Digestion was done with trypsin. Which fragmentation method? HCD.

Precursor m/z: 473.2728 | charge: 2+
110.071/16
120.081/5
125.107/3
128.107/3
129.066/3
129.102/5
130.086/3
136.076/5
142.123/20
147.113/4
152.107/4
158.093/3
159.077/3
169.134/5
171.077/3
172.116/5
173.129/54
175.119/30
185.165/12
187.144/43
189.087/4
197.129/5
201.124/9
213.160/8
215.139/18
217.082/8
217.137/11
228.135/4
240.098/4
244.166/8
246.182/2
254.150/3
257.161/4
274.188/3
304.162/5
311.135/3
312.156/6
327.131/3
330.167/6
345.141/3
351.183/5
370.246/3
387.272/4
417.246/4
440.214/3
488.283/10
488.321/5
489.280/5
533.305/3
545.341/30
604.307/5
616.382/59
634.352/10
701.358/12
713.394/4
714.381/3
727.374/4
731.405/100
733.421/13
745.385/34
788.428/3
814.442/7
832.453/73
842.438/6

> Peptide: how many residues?
9 amino acid residues.

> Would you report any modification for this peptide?
No modifications to list.

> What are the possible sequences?
ITDAGTLVR
ID confidence: very high

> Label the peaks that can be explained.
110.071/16 ?
120.081/5 ?
125.107/3 ?
128.107/3 ?
129.066/3 internal AG
129.102/5 ?
130.086/3 ?
136.076/5 ?
142.123/20 ?
147.113/4 ?
152.107/4 ?
158.093/3 y1-NH3+
159.077/3 internal GT
169.134/5 ?
171.077/3 ?
172.116/5 ?
173.129/54 ?
175.119/30 y1+
185.165/12 internal LV-CO
187.144/43 a2+
189.087/4 internal TD-CO
197.129/5 b2-H2O+
201.124/9 ?
213.160/8 internal LV
215.139/18 b2+
217.082/8 internal TD
217.137/11 ?
228.135/4 ?
240.098/4 ?
244.166/8 ?
246.182/2 ?
254.150/3 ?
257.161/4 y2-NH3+
274.188/3 y2+
304.162/5 ?
311.135/3 ?
312.156/6 b3-H2O+
327.131/3 ?
330.167/6 b3+
345.141/3 internal TDAG
351.183/5 ?
370.246/3 y3-NH3+
387.272/4 y3+
417.246/4 ?
440.214/3 b5-H2O+
488.283/10 ?
488.321/5 y4+
489.280/5 ?
533.305/3 ?
545.341/30 y5+
604.307/5 ?
616.382/59 y6+
634.352/10 ?
701.358/12 ?
713.394/4 y7-H2O+
714.381/3 y7-NH3+
727.374/4 ?
731.405/100 y7+
733.421/13 ?
745.385/34 ?
788.428/3 ?
814.442/7 y8-H2O+
832.453/73 y8+
842.438/6 ?

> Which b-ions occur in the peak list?
b2 and b3.

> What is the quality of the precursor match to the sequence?
The m/z should be 473.2718 in theory, so the error is +2.1 ppm.

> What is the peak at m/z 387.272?
The ion at m/z 387.272 is y3+, corresponding to the last 3 residues (LVR), charge 1+.